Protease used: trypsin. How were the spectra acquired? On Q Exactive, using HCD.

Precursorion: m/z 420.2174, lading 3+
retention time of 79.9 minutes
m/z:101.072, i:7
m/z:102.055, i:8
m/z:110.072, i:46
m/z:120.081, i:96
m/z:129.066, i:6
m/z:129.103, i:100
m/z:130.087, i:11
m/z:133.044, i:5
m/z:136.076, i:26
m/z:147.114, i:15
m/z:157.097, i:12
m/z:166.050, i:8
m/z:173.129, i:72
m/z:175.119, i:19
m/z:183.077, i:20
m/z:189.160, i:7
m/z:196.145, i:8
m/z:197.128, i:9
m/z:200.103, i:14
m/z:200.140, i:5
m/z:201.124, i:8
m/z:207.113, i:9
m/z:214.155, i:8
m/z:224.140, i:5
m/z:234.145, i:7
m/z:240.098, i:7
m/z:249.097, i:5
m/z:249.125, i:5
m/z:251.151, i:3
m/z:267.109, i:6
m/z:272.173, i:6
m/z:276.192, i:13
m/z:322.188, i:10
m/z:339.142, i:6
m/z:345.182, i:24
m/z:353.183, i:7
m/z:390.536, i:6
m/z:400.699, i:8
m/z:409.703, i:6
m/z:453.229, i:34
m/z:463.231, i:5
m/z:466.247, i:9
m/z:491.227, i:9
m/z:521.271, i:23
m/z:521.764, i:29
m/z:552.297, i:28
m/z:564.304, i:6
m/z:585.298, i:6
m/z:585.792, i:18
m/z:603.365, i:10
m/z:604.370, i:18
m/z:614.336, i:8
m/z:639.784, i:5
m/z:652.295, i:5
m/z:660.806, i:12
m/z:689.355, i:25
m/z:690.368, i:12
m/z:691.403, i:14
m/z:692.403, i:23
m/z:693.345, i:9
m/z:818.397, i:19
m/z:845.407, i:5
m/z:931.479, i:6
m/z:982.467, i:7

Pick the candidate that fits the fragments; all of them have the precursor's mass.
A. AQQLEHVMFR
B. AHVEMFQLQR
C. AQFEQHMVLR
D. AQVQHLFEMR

A (AQQLEHVMFR).

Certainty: very strong, 99%
Fragment annotation: 120.08 [Imm-F]; 110.07 [Imm-H]; 453.23 [y3]; 521.76 [y8-NH3²⁺]; 552.30 [y4]; 689.36 [y5]; 345.18 [y5²⁺]; 521.27 [y8-H2O²⁺]; 183.08 [b2-NH3]; 175.12 [y1]; 818.40 [y6]; 585.79 [y9-NH3²⁺]; 200.10 [b2]; 322.19 [y2]; 466.25 [y7²⁺]; 102.06 [Imm-E]; 400.70 [y6-H2O²⁺]; 101.07 [Imm-Q]; 585.30 [y9-H2O²⁺]; 409.70 [y6²⁺]; 267.11 [internal EH]; 931.48 [y7]; 249.10 [internal EH-H2O]